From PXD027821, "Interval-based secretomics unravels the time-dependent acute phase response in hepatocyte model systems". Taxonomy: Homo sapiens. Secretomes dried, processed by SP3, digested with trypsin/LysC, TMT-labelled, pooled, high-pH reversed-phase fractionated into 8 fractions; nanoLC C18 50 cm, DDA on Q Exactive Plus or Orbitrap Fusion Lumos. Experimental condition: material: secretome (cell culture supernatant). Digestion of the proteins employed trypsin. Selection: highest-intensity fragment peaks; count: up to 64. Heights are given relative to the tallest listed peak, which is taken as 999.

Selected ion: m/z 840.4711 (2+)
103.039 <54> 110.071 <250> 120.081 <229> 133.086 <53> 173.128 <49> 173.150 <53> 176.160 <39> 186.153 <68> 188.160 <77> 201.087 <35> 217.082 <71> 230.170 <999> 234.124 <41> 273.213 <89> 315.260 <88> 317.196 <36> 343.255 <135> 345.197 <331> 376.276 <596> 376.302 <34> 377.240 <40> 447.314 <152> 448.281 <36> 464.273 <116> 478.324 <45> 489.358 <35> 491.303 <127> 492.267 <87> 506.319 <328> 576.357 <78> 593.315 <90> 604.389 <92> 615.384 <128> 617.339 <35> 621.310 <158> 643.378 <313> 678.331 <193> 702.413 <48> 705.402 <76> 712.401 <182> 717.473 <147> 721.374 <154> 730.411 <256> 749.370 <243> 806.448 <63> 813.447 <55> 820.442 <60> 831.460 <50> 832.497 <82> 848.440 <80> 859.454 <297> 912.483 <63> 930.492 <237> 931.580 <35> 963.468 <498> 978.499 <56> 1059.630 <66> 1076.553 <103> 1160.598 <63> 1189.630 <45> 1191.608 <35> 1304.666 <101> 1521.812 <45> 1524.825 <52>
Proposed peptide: [TMT6plex]-DFEGAVDLLDK[TMT6plex]
Probability: 90%
Mods: a TMT 6/10/11-plex tag on the N-terminus and a TMT 6/10/11-plex tag on K11; Elemental formula: C70[13C]8H124N14[15N]2O24; Precursor error: +5.5 ppm; Protein: Exocyst complex component 8 (EXOC8, Q8IYI6); Taxon: Homo sapiens; Observed mass: 1678.928 Da
Ions assigned:
mz,ion
120.081,imm F
230.170,intact tag
345.197,b1
376.276,y1
464.273,a2
491.303,y2
492.267,b2
593.315,a3
604.389,y3
621.310,b3
678.331,b4
717.473,y4
721.374,a5
749.370,b5
820.442,a6
831.460,p-H2O++
832.497,y5
848.440,b6
931.580,y6
963.468,b7
1059.630,y8
1076.553,b8
1189.630,b9
1304.666,b10